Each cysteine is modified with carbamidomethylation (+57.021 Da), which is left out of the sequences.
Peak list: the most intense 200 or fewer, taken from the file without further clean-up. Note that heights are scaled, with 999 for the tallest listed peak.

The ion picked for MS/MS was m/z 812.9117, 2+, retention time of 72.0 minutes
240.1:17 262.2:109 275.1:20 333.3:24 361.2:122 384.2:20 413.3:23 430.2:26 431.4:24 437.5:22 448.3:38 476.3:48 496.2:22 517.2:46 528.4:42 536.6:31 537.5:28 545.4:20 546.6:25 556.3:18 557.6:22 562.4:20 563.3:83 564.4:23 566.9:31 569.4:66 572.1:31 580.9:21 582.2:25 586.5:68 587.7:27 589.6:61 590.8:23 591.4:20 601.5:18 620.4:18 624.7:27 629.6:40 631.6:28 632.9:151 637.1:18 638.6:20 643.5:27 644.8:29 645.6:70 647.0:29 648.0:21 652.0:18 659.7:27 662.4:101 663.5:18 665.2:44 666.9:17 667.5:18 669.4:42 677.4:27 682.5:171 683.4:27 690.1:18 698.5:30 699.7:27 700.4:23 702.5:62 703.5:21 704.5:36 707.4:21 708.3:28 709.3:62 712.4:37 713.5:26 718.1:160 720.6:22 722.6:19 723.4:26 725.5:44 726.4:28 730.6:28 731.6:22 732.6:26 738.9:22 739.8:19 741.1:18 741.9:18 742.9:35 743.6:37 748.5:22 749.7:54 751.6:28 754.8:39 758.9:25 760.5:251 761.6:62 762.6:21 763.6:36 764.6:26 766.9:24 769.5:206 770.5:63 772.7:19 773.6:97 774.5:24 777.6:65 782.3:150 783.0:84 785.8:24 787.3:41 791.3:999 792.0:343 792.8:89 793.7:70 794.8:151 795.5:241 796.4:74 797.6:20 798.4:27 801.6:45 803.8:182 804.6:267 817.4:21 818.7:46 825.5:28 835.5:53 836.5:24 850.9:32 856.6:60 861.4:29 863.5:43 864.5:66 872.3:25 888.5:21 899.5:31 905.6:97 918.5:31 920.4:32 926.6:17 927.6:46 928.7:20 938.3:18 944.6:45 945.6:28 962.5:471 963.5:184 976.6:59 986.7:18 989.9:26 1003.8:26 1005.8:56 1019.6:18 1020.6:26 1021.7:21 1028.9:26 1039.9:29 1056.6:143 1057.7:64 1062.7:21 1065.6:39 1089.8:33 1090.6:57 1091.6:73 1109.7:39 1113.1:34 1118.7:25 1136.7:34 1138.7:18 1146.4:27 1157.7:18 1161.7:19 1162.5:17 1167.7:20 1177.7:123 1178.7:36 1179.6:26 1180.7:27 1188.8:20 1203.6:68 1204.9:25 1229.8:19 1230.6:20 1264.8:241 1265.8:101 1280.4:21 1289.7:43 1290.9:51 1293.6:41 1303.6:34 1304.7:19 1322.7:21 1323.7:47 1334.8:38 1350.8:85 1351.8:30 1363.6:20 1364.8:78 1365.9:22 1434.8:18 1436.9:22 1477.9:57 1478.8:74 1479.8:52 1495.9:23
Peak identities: {"262.2": "b2", "333.3": "a3", "361.2": "b3 or y3", "430.2": "b4-H2O", "448.3": "b4", "476.3": "y4", "517.2": "b5-H2O", "563.3": "y5", "564.4": "y5 13C", "632.9": "y12++ or b12++", "662.4": "y6", "682.5": "y13++", "702.5": "b7-H2O", "718.1": "y14++", "720.6": "b7", "773.6": "y7-NH3", "774.5": "y7-NH3 13C", "803.8": "p-H2O++", "835.5": "b8", "836.5": "b8 13C", "905.6": "y8", "962.5": "y9", "1062.7": "b10", "1090.6": "y10", "1177.7": "y11", "1178.7": "y11 13C", "1264.8": "y12 or b12", "1478.8": "b14", "1479.8": "b14 13C"}
Candidates, best first:
* [Carbamyl]-FAVSSKGDQVSDTLK (85%)
* something unlisted (15%)
Theoretical neutral mass: 1623.8104 Da
Mass error: -1.0 ppm
Cleavages seen: 11 of 14
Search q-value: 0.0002
Taxon: Bacillus subtilis

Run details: Taxonomy: Bacillus subtilis subsp. subtilis str. 168. Conditions of this sample: strain: 168 trp+; material: cells; extract: Lys-C digest; method: LTQ Orbitrap Elite, CID. These are CID spectra. Fragment m/z values are accurate only to about 0.5.